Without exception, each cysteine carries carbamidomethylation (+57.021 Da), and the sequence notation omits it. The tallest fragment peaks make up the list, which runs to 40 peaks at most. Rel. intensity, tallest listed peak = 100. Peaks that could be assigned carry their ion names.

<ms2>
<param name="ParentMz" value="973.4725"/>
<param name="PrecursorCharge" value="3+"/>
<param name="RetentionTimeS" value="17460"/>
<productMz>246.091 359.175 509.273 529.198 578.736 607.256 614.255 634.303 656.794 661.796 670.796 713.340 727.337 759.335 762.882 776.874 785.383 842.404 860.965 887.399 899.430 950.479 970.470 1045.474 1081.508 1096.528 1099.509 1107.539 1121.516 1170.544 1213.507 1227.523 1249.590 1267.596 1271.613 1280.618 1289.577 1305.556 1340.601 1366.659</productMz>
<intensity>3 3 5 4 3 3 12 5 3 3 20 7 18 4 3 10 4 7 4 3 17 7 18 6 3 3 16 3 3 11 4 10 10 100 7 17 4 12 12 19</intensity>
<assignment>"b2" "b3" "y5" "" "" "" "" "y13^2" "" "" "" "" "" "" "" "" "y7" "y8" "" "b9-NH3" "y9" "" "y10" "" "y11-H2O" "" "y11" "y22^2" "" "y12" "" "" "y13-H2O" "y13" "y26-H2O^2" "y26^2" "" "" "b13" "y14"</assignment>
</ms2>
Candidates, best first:
1) NMITGTSQADVALLVVPAEAGGFEGAFSK with a calcium ion in place of two protons (+37.947 Da) (unlocalised) [strong]
Species: Toxoplasma gondii

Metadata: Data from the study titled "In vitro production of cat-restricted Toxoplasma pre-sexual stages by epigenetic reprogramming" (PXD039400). Species in the dataset: Homo sapiens and Toxoplasma gondii RH. Recorded for this sample: strain: RH AP2XII-1 mAID / AP2XI-2 mAID; material: infected human foreskin fibroblast cells; genotype: AP2XII-1 and AP2XI-2 conditional double knockdown (auxin-inducible degron); treatment: indole-3-acetic acid (AP2 depletion); time: 48 h; medium: DMEM with 10% fetal bovine serum. Digested with trypsin. Acquired on Q Exactive HF.